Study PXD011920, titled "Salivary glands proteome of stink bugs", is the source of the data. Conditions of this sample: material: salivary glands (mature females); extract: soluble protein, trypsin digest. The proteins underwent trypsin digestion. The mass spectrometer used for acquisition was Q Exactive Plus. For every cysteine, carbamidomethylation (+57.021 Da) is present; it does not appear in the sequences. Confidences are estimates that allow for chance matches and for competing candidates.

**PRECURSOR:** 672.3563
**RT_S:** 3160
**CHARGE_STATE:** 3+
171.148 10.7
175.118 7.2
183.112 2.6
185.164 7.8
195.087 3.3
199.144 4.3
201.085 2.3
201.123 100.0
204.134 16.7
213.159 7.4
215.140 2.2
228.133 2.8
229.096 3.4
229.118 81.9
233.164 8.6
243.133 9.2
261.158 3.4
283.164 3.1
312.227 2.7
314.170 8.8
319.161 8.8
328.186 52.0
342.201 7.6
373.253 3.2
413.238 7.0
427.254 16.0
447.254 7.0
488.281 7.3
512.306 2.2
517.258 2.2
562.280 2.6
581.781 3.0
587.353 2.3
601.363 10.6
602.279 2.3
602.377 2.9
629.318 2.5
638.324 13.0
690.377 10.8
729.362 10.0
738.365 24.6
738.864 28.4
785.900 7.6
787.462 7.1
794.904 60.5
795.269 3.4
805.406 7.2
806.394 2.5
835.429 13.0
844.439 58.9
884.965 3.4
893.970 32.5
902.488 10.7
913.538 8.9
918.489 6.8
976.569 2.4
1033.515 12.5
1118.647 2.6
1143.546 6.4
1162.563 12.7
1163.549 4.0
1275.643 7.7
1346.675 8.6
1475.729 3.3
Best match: DLVVLEALEDIDKDKDGK
Assignment confidence: 0.99
Modifications: none | Elemental formula: C87H147N21O33 | Theoretical neutral mass: 2014.0470 Da | Precursor error: +0.0 ppm | Backbone bonds with an ion: 15 of 17 | Measured neutral mass: 2014.047 Da | Order taken from the database: D1-L2, G17-K18
What each peak is:
201.123: a2
229.118: b2
794.904: y14++
844.439: y15++
328.186: b3
893.970: y16++
738.864: y13++ isotope
738.365: y13++
204.134: y2
427.254: b4
835.429: y15-H2O++
638.324: y11++
1162.563: y10
1033.515: y9
690.377: y6
171.148: internal-VV-CO
729.362: y13-H2O++
243.133: internal-LE
319.161: y3
314.170: internal-LEA
1346.675: y12
185.164: internal-LV-CO
1275.643: y11
342.201: internal-VLE
785.900: y14-H2O++
213.159: internal-LV
805.406: y7
413.238: internal-VLEA
447.254: y4
918.489: y8
199.144: internal-VV
884.965: y16-H2O++
1475.729: y13
581.781: y10++
312.227: internal-LVV
562.280: y5
629.318: y11-H2O++
201.085: internal-EA
517.258: y9++
215.140: internal-LE-CO